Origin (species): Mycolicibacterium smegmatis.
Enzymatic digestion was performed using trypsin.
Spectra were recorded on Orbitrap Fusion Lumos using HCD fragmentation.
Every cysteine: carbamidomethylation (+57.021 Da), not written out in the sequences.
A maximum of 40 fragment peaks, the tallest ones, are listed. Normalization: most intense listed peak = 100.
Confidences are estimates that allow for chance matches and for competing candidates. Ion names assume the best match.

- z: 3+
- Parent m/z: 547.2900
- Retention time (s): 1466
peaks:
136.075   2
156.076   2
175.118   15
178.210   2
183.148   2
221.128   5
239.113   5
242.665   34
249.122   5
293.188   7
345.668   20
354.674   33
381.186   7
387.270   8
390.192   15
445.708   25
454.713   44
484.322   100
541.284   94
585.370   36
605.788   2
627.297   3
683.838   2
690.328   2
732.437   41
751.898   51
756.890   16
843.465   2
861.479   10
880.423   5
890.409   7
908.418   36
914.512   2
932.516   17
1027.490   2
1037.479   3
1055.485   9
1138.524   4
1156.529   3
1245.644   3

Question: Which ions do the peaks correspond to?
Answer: 175.118 = y1 | 387.270 = y3 | 484.322 = y4 | 242.665 = y4^2 | 585.370 = y5 | 293.188 = y5^2 | 732.437 = y6 | 861.479 = y7 | 932.516 = y8 | 1245.644 = y11 | 751.898 = y13^2 | 239.113 = b2 | 354.674 = b6^2 | 390.192 = b7^2 | 908.418 = b8 | 454.713 = b8^2 | 1055.485 = b9 | 1156.529 = b10 | 627.297 = b11^2 | 683.838 = b12^2 | 843.465 = y7-H2O | 914.512 = y8-H2O | 690.328 = b6-H2O | 345.668 = b6-H2O^2 | 381.186 = b7-H2O^2 | 890.409 = b8-H2O | 445.708 = b8-H2O^2 | 1037.479 = b9-H2O | 1138.524 = b10-H2O | 880.423 = a8 | 1027.490 = a9 | 541.284 = precursor-H2O^3 | 221.128 = internal FT-CO | 249.122 = internal FT

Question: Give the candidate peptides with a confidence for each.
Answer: HTRPTDAEFTPLVR [high, 99%]

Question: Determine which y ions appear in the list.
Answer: y1, y3, y4, y5, y6, y7, y8, y11 and y13.

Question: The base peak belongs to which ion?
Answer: m/z 484.322, ion y4, the last 4 residues (PLVR), charge 1+.